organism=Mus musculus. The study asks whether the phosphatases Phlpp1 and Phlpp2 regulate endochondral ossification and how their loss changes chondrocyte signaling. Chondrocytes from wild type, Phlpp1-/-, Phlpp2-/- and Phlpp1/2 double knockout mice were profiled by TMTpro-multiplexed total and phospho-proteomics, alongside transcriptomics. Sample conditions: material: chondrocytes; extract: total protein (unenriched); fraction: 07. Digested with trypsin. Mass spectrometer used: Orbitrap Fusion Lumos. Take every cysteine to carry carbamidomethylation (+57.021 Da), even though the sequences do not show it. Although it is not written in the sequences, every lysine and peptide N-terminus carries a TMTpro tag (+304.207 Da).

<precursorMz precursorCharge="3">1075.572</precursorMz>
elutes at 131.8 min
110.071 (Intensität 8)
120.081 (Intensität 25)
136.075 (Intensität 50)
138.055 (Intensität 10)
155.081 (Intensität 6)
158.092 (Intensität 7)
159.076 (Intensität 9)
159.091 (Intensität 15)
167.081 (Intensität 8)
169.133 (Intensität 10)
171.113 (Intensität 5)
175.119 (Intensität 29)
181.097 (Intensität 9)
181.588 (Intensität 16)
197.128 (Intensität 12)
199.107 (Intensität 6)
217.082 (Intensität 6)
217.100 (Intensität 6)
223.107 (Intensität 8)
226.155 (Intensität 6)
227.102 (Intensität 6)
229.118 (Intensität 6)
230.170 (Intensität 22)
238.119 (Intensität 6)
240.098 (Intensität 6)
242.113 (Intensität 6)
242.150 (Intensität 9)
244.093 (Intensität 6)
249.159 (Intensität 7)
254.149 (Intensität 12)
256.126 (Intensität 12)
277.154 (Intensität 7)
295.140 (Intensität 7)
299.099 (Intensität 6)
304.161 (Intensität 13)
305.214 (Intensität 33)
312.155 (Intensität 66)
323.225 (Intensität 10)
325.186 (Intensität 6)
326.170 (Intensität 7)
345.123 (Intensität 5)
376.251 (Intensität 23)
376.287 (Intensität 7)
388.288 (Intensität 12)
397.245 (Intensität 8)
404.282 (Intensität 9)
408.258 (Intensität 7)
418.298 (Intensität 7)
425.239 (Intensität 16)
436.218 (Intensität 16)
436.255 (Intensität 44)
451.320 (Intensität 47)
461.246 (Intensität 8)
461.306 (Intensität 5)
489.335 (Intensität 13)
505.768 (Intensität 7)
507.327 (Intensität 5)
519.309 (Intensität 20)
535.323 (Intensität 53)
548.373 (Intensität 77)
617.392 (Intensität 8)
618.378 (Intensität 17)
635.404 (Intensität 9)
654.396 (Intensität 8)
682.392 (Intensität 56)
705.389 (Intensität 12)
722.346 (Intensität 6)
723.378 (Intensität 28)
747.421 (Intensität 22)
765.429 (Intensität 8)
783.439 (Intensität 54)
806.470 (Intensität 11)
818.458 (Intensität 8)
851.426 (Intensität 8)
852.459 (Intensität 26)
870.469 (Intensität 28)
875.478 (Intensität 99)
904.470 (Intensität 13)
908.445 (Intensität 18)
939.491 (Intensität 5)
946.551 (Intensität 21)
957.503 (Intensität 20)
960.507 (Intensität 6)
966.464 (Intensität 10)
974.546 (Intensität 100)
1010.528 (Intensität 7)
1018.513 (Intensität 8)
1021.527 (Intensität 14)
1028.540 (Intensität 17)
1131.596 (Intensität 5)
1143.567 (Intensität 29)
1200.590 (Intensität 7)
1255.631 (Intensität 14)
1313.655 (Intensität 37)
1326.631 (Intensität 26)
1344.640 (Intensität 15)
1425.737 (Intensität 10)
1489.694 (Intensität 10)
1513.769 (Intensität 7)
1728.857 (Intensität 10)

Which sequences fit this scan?
  ALEEAGVPVDLVGGTSIGSFIGALYAEER [99%]

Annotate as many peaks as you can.
mz,ion
175.119,y1
304.161,y2
851.426,y7
908.445,y8
1021.527,y9
1255.631,y11
1425.737,y13
376.251,b1
489.335,b2
618.378,b3
747.421,b4
818.458,b5
875.478,b6
974.546,b7
158.092,y1-NH3
946.551,a7
242.150,int IGA
254.149,int GVP
312.155,int PVD
325.186,int AGVP
425.239,int PVDL
120.081,immonium F
136.075,immonium Y
305.214,cleaved tag

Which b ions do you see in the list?
b1, b2, b3, b4, b5, b6 and b7.

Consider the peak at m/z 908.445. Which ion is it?
m/z: 908.445 | Ion: y8 | Description: the last 8 residues (GALYAEER), charge 1+

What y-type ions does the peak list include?
y1, y2, y7, y8, y9, y11 and y13.